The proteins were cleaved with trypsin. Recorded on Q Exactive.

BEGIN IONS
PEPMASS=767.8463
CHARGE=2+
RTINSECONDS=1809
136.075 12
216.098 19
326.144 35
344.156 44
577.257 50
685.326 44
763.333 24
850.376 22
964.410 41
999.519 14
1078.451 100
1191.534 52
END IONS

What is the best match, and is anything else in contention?
NTQINNSWGSEER 0.99

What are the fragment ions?
y5 = 577.257 | y6 +W = 763.333 | y7 +S = 850.376 | y8 +N = 964.410 | y9 +N = 1078.451 | y10 +I = 1191.534 | b2 +NT = 216.098 | b3 +Q = 344.156 | b6 +INN = 685.326 | b3-H2O = 326.144

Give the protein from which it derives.
Galectin (LGALS9, A0A8C0T666), residues 280 to 292.

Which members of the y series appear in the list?
y5, y6, y7, y8, y9 and y10.

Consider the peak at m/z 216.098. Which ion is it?
Peak m/z 216.098 -> b2: the first 2 residues (NT), charge 1+.

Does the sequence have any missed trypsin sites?
Missed cleavages: none.